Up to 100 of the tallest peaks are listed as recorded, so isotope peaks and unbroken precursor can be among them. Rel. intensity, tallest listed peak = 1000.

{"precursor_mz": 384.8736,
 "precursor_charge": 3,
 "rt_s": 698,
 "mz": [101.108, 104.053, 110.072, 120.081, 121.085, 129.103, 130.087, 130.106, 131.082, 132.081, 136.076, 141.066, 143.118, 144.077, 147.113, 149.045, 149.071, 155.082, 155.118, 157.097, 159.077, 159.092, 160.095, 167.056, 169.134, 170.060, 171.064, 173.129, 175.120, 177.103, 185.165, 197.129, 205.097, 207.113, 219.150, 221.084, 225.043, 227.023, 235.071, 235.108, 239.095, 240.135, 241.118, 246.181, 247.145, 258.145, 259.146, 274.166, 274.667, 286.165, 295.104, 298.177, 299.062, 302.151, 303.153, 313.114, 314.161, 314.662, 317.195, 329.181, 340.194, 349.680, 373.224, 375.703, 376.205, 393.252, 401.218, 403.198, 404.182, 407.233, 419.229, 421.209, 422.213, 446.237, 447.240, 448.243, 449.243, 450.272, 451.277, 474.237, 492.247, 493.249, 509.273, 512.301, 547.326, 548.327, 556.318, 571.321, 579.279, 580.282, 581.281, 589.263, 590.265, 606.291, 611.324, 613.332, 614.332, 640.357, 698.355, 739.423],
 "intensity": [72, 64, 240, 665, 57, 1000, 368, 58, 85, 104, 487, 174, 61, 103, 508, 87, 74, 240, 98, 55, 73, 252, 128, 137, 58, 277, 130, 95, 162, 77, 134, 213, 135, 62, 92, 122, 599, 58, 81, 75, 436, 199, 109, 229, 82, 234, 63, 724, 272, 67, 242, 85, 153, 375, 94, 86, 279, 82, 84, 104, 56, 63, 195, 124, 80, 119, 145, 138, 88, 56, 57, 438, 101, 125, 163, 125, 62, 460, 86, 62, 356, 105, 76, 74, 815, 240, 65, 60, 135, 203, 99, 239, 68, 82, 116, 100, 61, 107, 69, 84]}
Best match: KEYANPGFVK - 99%
Modified residues: none
Elemental formula: C54H81N13O15
Theoretical neutral mass: 1151.5975 Da
Mass error: +1.3 ppm
Share of listed intensity explained: 57%
Bonds covered: 8 of 9
Source protein: Secreted ookinete protein, putative (PF3D7_0513700, A0A5K1K8W5)
Location: 362-371
Organism: Plasmodium falciparum
Precursor neutral mass: 1151.599 Da
What each peak is: 101.108 = a1+; 120.081 = immonium F; 121.085 = immonium F 13C; 129.103 = y1-H2O+; 130.087 = y1-NH3+; 130.106 = y1-H2O+ 13C; 136.076 = immonium Y; 147.113 = y1+; 155.082 = int(PG); 177.103 = int(GF-CO); 197.129 = y3++; 205.097 = int(GF); 207.113 = int(YA-CO); 219.150 = int(FV-CO); 235.108 = int(YA); 240.135 = b2-H2O+; 241.118 = b2-NH3+; 246.181 = y2+; 247.145 = int(FV); 258.145 = b2+; 259.146 = b2+ 13C; 274.166 = y5++; 274.667 = y5++ 13C; 302.151 = int(PGF); 303.153 = int(PGF) 13C; 393.252 = y3+; 401.218 = int(PGFV); 403.198 = b3-H2O+; 404.182 = b3-NH3+; 421.209 = b3+; 422.213 = b3+ 13C; 450.272 = y4+; 451.277 = y4+ 13C; 474.237 = b4-H2O+; 492.247 = b4+; 493.249 = b4+ 13C; 547.326 = y5+; 548.327 = y5+ 13C; 589.263 = b5-NH3+; 590.265 = b5-NH3+ 13C; 606.291 = b5+

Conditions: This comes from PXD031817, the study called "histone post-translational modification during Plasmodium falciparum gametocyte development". Sampled organism(s): Plasmodium falciparum 3D7. Recorded for this sample: strain: 3D7; material: gametocytes; extract: acid-extracted histones, in-gel digest. The proteins were cleaved with trypsin. Mass spectrometer used: Q Exactive Plus.